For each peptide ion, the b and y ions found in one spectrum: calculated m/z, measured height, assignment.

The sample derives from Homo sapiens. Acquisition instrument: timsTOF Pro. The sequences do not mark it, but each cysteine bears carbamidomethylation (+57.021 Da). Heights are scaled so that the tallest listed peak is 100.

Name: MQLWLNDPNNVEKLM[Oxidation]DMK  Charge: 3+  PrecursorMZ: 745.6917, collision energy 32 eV
260.106	61	b2
278.153	52	y2
327.153	38	y5++
373.190	8	b3
393.180	52	y3
540.216	29	y4
559.270	76	b4
562.278	52	y9++
653.300	33	y5
667.826	63	y11++
672.354	22	b5
725.339	58	y12++
781.395	6	y6
782.361	100	y13++
786.397	46	b6
838.903	45	y14++
901.424	48	b7
910.437	35	y7
931.942	57	y15++
988.484	64	y16++
1009.506	27	y8
1044.981	26	b17++
1052.514	46	y17++
1334.644	27	y11

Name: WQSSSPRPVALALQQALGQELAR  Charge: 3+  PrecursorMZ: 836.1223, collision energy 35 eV
246.156	75	y2
315.145	40	b2
359.240	40	y3
402.177	24	b3
488.283	31	y4
489.209	34	b4
493.275	23	y9++
548.780	32	b10++
557.304	55	y10++
576.241	16	b5
605.322	35	b11++
613.846	47	y11++
616.341	13	y5
640.841	100	b12++
673.363	64	y6
697.383	58	b13++
705.907	55	y13++
761.412	44	b14++
786.447	69	y7
825.442	41	b15++
829.395	37	b7
857.484	39	y8
860.960	76	b16++
917.502	21	b17++
917.536	42	y17++
946.013	25	b18++
966.063	38	y18++
985.543	51	y9
1009.579	41	y19++
1010.042	22	b19++
1025.516	5	b9
1053.095	28	y20++
1074.563	45	b20++
1096.553	16	b10
1096.611	44	y21++
1113.601	9	y10
1160.640	36	y22++
1166.624	34	b22++
1209.637	11	b11
1226.685	37	y11
1280.675	10	b12
1393.759	25	b13

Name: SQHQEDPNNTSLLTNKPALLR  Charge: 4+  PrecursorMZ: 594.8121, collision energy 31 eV
285.192	55	y5++
353.157	40	b3
472.324	61	y4
481.215	28	b4
569.377	35	y5
569.869	54	y10++
610.258	100	b5
613.385	95	y11++
697.472	83	y6
720.930	42	y13++
725.285	54	b6
912.562	54	y8
936.381	48	b8

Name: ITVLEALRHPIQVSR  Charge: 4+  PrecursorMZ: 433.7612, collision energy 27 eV
418.741	63	y7++
489.278	60	y4
588.852	49	y10++
602.362	16	y5
653.373	100	y11++
699.415	69	y6
709.915	78	y12++
836.474	93	y7

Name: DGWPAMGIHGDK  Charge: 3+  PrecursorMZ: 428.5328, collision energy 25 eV
359.135	63	b3
456.220	100	y4
463.232	63	y9++
569.304	6	y5
626.326	70	y6
757.366	68	y7
828.403	26	y8

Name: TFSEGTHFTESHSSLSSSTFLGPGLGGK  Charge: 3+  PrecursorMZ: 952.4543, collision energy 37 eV
261.156	13	y3
336.155	53	b3
465.198	27	b4
522.219	32	b5
528.314	56	y6
585.336	60	y7
698.420	40	y8
760.326	42	b7
768.323	65	b14++
824.866	100	b15++
845.488	33	y9
859.939	77	y18++
868.382	71	b16++
907.394	19	b8
911.898	60	b17++
946.536	16	y10
1033.568	51	y11
1048.518	6	y21++
1120.600	21	y12
1207.632	30	y13
1224.517	26	b11
1377.654	5	y27++
1407.748	14	y15

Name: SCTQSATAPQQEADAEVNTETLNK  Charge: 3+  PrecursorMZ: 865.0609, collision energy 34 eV
261.156	38	y2
349.118	23	b3
374.240	28	y3
475.287	48	y4
477.176	37	b4
559.788	55	y10++
564.208	25	b5
604.330	29	y5
635.245	42	b6
705.378	17	y6
736.293	32	b7
807.330	33	b8
819.421	100	y7
845.400	39	y15++
893.926	13	y16++
918.489	11	y8
929.445	41	y17++
979.969	30	y18++
1032.442	24	b10
1047.532	26	y9
1118.569	28	y10
1160.500	19	b11
1233.596	43	y11
1304.633	33	y12
1360.580	17	b13
1433.675	28	y13

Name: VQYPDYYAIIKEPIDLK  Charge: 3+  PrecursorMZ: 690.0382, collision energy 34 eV
260.197	75	y2
375.224	79	y3
391.198	53	b3
478.295	55	y8++
570.355	69	y10++
585.361	82	y5
603.277	62	b5
651.887	37	y11++
714.403	45	y6
733.419	72	y12++
766.341	71	b6
790.932	35	y13++
839.459	100	y14++
842.498	62	y7
920.990	64	y15++
955.582	49	y8
985.019	21	y16++
1000.441	35	b8
1068.666	70	y9
1139.703	37	y10
1302.767	18	y11

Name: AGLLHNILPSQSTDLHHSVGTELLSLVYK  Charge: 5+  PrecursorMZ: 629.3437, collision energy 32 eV
310.176	55	y2
360.214	58	b7++
409.245	76	y3
416.756	77	b8++
418.268	20	y7++
465.282	39	b9++
492.293	49	b5
522.329	38	y4
606.336	85	b6
609.361	99	y5
611.358	40	y11++
616.343	53	b12++
666.867	40	b13++
719.420	100	b7
722.445	34	y6
832.504	50	b8
835.529	24	y7
1000.028	40	y18++
1016.589	44	b10
1107.574	52	y20++